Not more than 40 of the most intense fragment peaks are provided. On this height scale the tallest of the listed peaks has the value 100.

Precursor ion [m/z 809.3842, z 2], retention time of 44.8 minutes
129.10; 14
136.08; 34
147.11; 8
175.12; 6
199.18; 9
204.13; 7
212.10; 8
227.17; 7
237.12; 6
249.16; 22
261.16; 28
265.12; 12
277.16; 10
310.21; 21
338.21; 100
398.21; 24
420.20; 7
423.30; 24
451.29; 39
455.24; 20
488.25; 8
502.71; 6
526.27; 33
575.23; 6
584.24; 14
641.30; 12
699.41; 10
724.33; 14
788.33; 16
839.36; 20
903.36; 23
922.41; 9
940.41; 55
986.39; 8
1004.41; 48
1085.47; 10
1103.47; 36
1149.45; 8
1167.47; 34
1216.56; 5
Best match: [Gln->pyro-Glu]-QLLLYTDM[Oxidation]DAGHGGK [confident, 99%]
PTMs: cyclisation to pyroglutamate on the N-terminus and oxidation on M8
Theoretical neutral mass: 1616.7505 Da
Error: +2.1 ppm
Explained intensity: 93%
Stretches of unproven order: Q1-L3
Peaks accounted for: 338.21 (b3), 940.41 (y10-64), 1004.41 (y10), 451.29 (b4), 1103.47 (y11-64), 136.08 (imm. Y), 1167.47 (y11), 526.27 (y6), 261.16 (y3), 423.30 (a4), 398.21 (y4), 903.36 (y9), 249.16 (int. LY-28), 310.21 (a3), 455.24 (y5), 839.36 (y9-64), 788.33 (y8), 584.24 (y11^2+), 724.33 (y8-64), 129.10 (y1-18), 265.12 (int. YT), 641.30 (y7), 277.16 (int. LY), 199.18 (int. LL-28), 986.39 (y10-18), 147.11 (y1), 1149.45 (y11-18), 204.13 (y2), 227.17 (int. LL), 237.12 (int. YT-28), 575.23 (y11-18^2+), 502.71 (y10^2+), 1216.56 (y12-64)

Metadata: Peptides were produced with trypsin as the protease. The measurements used Q Exactive as the mass spectrometer and HCD for fragmentation.